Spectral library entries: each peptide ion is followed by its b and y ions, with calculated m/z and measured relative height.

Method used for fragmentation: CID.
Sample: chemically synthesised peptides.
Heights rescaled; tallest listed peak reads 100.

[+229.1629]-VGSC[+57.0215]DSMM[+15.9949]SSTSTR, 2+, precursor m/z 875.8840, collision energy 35
329.239 11 b1+
363.199 2 y3+
386.260 4 b2+
464.246 2 y4+
473.292 6 b3+
551.278 5 y5+
559.726 1 y10++
633.323 4 b4+
638.310 6 y6+
748.350 100 b5+
785.346 8 y7+
835.382 32 b6+
916.386 2 y8+
966.422 12 b7+
1003.418 47 y9+
1113.458 5 b8+
1118.445 4 y10+
1200.490 4 b9+
1278.476 2 y11+
1287.522 3 b10+
1365.508 3 y12+
1388.569 2 b11+
1422.529 12 y13+
1475.601 1 b12+
1576.649 3 b13+

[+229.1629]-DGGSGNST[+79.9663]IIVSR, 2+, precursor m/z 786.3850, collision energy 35
262.151 9 y2+
345.197 53 b1+
361.219 27 y3+
384.704 1 y6++
402.219 7 b2+
428.220 4 y7++
459.240 10 b3+
474.303 53 y4+
485.242 3 y8++
546.272 11 b4+
557.269 2 y10++
585.779 8 y11++
587.388 100 y5+
603.294 6 b5+
614.290 3 y12++
717.336 15 b6+
768.402 100 y6+
804.369 9 b7+
855.434 7 y7+
969.477 6 y8+
985.383 3 b8+
1026.498 7 y9+
1098.467 5 b9+
1113.530 12 y10+
1170.551 3 y11+
1211.551 32 b10+
1227.573 28 y12+
1310.619 16 b11+
1397.651 7 b12+

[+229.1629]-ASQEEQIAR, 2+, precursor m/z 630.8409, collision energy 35
246.156 5 y2+
301.207 32 b1+
308.674 2 y5++
359.240 5 y3+
388.239 29 b2+
437.225 1 y7++
480.741 1 y8++
487.299 85 y4+
516.298 46 b3+
616.341 85 y5+
645.341 93 b4+
745.384 19 y6+
774.383 97 b5+
873.442 14 y7+
902.442 100 b6+
960.474 74 y8+
1015.526 58 b7+
1086.563 68 b8+

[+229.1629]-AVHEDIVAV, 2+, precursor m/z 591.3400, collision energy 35
391.206 26 b5++
447.748 74 b6++
497.282 97 b7++
532.801 100 b8++
537.335 2 b3+
666.377 1 b4+
781.404 2 b5+
782.404 1 y7+
894.488 5 b6+
993.557 2 b7+

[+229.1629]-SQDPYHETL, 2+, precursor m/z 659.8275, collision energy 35
317.202 1 b1+
445.261 2 b2+
479.235 38 b6++
499.251 10 y4+
543.756 95 b7++
560.288 100 b3+
594.280 45 b8++
759.367 45 y6+
820.404 33 b5+
957.463 9 b6+

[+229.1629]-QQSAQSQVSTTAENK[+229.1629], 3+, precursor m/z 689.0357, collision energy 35
358.229 1 b1+
376.276 27 y1+
396.227 2 y5++
446.750 4 y6++
486.287 5 b2+
490.319 75 y2+
539.801 3 y8++
573.319 3 b3+
603.830 5 y9++
619.361 100 y3+
644.357 8 b4+
647.346 13 y10++
772.415 15 b5+
790.410 2 y13++
791.446 21 y5+
854.439 4 y14++
859.447 3 b6+
892.494 9 y6+
979.526 18 y7+
987.506 11 b7+
1078.594 2 y8+
1086.574 23 b8+
1173.606 5 b9+
1274.654 5 b10+
1375.702 1 b11+

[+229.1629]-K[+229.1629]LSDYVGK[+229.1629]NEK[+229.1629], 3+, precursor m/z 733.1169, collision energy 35
376.276 16 y1+
451.789 33 b4++
488.813 4 y4++
505.318 6 y2+
517.324 22 y5++
533.321 12 b5++
566.858 8 y6++
582.855 10 b6++
587.428 14 b1+
619.361 14 y3+
648.390 100 y7++
700.512 8 b2+
705.903 4 y8++
749.419 4 y9++
787.544 2 b3+
789.995 16 b8++
805.961 16 y10++
847.016 10 b9++
902.571 82 b4+
911.538 29 b10++
976.619 4 y4+
1033.641 14 y5+
1065.635 4 b5+
1164.703 8 b6+
1221.724 2 b7+
1295.772 10 y7+

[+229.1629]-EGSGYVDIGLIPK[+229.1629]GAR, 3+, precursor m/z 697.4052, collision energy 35
330.721 2 y4++
359.213 3 b1+
379.248 10 y5++
416.234 2 b2+
435.790 3 y6++
492.332 3 y7++
503.266 2 b3+
520.843 7 y8++
560.288 5 b4+
577.385 100 y9++
634.898 4 y10++
660.435 1 y4+
684.432 2 y11++
723.351 13 b5+
757.488 37 y5+
765.964 2 y12++
794.475 4 y13++
822.419 7 b6+
837.991 1 y14++
866.501 13 y15++
870.572 7 y6+
894.519 2 b13++
923.030 3 b14++
937.446 71 b7+
958.548 8 b15++
983.656 3 y7+
1040.678 11 y8+
1050.531 3 b8+
1107.552 10 b9+
1153.762 3 y9+
1220.636 6 b10+
1268.789 2 y10+
1333.720 3 b11+

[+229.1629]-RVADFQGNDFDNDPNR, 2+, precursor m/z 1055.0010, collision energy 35
386.271 54 b1+
501.242 1 y4+
556.377 3 b3+
615.284 23 y5+
616.815 3 b9++
646.269 2 y11++
671.404 51 b4+
690.349 1 b10++
730.311 2 y6+
747.862 5 b11++
777.316 1 y13++
804.884 3 b12++
818.472 3 b5+
862.397 7 b13++
877.380 33 y7+
910.924 5 b14++
946.531 7 b6+
967.945 4 b15++
992.407 18 y8+
1003.552 3 b7+
1117.595 2 b8+
1163.471 2 y10+
1232.622 31 b9+
1379.691 2 b10+
1438.598 40 y12+
1494.718 36 b11+
1553.625 1 y13+
1608.760 3 b12+
1723.731 100 y15+
1934.883 3 b15+

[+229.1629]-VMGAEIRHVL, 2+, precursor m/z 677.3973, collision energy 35
231.170 3 y2+
329.239 19 b1+
368.229 7 y3+
460.279 11 b2+
493.786 28 b7++
513.282 2 y9++
517.301 6 b3+
524.330 6 y4+
562.316 17 b8++
588.338 10 b4+
611.850 100 b9++
637.414 71 y5+
717.380 66 b5+
766.457 3 y6+
830.464 8 b6+
837.494 5 y7+
894.516 16 y8+
986.565 13 b7+
1025.556 34 y9+
1123.624 2 b8+

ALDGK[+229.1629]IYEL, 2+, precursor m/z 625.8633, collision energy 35
261.145 9 y2+
300.155 5 b3+
414.263 9 b6++
424.208 25 y3+
447.779 4 y5++
476.289 2 y6++
495.795 54 b7++
533.803 34 y7++
537.292 29 y4+
560.316 100 b8++
590.345 9 y8++
714.435 30 b5+
827.519 79 b6+
894.550 4 y5+
951.571 11 y6+
990.582 59 b7+
1066.598 9 y7+